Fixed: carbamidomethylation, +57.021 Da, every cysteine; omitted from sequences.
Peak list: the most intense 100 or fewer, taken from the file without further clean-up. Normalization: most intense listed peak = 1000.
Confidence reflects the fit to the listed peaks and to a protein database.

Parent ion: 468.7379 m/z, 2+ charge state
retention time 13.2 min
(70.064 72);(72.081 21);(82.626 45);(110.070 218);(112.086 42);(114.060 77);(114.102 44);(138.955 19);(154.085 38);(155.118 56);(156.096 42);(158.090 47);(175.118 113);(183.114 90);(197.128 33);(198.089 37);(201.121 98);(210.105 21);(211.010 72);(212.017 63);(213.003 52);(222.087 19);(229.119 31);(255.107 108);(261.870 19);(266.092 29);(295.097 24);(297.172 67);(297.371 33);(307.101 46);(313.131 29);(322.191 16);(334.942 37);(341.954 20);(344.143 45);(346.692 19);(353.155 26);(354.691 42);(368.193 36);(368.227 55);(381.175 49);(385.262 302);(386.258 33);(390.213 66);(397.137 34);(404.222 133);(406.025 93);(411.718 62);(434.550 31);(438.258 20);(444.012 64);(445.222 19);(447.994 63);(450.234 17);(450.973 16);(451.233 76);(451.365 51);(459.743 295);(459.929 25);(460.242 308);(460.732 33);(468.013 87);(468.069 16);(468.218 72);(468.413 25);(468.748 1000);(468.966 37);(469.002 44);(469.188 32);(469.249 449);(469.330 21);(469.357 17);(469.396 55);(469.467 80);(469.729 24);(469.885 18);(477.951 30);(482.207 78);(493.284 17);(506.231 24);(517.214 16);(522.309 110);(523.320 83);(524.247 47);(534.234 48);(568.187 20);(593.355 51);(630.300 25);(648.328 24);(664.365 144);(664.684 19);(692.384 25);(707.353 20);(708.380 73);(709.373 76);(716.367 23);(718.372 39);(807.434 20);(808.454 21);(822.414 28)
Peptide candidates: {"GGSAGNK[Carbamyl]FR": 0.40, "anything else": 0.60}
Fragment annotation: y5 (664.37), y1 (175.12), b4-H2O (255.11), y7 2+ (411.72), y1-NH3 (158.09), imm. R-NH3 (112.09), y6-NH3 (718.37), y6 2+ (368.19), y7 (822.41), y3 (493.28), y2 (322.19)

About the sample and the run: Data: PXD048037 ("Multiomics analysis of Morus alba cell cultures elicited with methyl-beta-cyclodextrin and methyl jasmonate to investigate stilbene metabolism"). The sample under study is from Morus alba. Experimental condition: material: suspension culture cells; extract: total protein, phenol extraction, tryptic digest. The enzyme used for digestion was trypsin. Instrument: 6550 iFunnel Q-TOF LC/MS, CID.